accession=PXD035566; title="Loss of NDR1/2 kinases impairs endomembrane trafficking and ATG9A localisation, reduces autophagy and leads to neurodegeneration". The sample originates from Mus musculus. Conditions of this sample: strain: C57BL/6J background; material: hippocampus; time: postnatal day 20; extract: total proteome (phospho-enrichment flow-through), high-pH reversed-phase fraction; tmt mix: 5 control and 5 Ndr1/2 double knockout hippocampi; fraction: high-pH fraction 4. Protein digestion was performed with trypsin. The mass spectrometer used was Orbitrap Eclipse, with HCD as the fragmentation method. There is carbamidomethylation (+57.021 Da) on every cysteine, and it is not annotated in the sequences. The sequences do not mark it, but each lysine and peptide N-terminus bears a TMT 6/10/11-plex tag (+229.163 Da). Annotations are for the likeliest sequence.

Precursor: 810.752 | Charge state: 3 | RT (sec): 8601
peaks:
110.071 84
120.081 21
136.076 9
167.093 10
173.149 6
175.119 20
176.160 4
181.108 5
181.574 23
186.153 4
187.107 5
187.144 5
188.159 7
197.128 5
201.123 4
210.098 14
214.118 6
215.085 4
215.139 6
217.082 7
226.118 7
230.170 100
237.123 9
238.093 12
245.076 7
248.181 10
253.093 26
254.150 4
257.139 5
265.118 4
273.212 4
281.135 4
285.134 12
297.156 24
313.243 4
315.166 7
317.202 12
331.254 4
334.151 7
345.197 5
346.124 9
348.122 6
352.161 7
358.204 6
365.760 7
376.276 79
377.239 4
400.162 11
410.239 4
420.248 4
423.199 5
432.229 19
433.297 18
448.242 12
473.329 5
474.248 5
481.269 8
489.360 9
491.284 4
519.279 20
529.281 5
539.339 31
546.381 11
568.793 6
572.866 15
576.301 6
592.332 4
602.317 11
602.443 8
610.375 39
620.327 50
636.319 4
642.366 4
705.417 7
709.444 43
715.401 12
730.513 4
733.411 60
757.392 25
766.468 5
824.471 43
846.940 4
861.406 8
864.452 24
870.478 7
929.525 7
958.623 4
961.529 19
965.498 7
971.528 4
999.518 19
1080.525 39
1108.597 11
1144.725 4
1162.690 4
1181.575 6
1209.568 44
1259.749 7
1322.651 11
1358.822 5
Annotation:
y1+ +K	376.276
y2+ +Y	539.339
y3+ +A	610.375
y4+ +V	709.444
y5+ +D	824.471
y6+ +H	961.529
y6++	481.269
y7+ +F	1108.597
b1+ +S	317.202
b2+ +M	448.242
b3+ +A	519.279
b4+ +T	620.327
b5+ +I	733.411
b6+ +M	864.452
b7+ +T	965.498
b8+ +D	1080.525
b9+ +E	1209.568
b10+ +I	1322.651
b13++ +FHD	861.406
b4-H2O+	602.317
b5-H2O+	715.401
a2+	420.248
a3+	491.284
a4+	592.332
a5+	705.417
a9+	1181.575
int. TI-CO	187.144
int. TI-H2O	197.128
int. TI	215.139
int. TD	217.082
int. DE	245.076
int. HD	253.093
int. FH-CO	257.139
int. FH	285.134
int. TDE	346.124
int. MTD	348.122
int. HDV	352.161
int. FHD	400.162
int. HDVA	423.199
immonium H	110.071
immonium F	120.081
immonium Y	136.076
cleaved tag	230.170
Proposed sequence: SMATIMTDEIFHDVAYK
Probability correct: 99%
Modified residues: only the fixed ones
Molecular formula: C103[13C]8H174N22[15N]2O32S2
Protein: Electroneutral sodium bicarbonate exchanger 1 (Slc4a8, Q8JZR6)
Organism: Mus musculus
Order not shown by the fragments: none